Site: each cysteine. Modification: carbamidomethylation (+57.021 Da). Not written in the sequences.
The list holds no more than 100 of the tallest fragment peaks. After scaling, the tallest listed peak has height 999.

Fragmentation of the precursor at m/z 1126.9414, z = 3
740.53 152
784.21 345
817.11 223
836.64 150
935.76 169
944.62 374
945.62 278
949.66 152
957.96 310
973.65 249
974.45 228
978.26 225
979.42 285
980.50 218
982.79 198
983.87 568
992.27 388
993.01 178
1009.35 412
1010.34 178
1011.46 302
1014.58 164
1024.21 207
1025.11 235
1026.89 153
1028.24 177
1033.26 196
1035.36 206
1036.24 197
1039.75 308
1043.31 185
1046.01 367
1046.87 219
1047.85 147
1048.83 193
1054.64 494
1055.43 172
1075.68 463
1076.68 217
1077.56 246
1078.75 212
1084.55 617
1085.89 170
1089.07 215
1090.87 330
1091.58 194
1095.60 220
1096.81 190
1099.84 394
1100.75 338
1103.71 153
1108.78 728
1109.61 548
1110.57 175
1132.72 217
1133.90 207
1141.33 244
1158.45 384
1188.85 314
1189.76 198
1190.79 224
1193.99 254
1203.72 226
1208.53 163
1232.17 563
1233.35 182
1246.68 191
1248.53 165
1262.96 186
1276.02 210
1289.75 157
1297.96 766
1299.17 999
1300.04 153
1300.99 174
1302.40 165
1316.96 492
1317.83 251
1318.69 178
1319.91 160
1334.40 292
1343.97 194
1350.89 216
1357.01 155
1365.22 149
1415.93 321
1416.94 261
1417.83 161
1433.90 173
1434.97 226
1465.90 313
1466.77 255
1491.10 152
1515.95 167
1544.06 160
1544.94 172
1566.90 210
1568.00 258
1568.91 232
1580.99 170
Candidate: AFPDAYVRLVAFDNQKQVQIMGFLVQRPK
ID confidence: near certain
Modified residues: none
Calculated monoisotopic mass: 3377.8071 Da
Precursor mass error: -1.4 ppm
Matched intensity: 28%
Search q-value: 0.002
Precursor neutral mass: 3377.802 Da
Ions assigned:
740.53,y6
836.64,y14++
944.62,y8
945.62,y8 13C
957.96,y16++
982.79,b17++
983.87,y25+++
1046.01,b27+++
1054.64,y27+++
1075.68,y9
1076.68,y9 13C
1132.72,b10
1188.85,y10
1189.76,y10 13C
1203.72,b11
1246.68,b22++
1316.96,y11
1317.83,y11 13C
1350.89,b12
1415.93,y12
1416.94,y12 13C
1465.90,b13
1466.77,b13 13C
1544.06,y13
1544.94,y13 13C
1580.99,y27++

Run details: Sample organism: Chlamydomonas reinhardtii. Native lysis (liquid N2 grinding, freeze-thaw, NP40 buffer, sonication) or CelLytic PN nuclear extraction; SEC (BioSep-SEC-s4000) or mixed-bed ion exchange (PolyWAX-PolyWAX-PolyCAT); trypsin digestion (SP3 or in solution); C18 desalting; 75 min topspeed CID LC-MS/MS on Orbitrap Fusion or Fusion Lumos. Proteins were subjected to digestion with trypsin. Fragment tolerance: 0.5 m/z.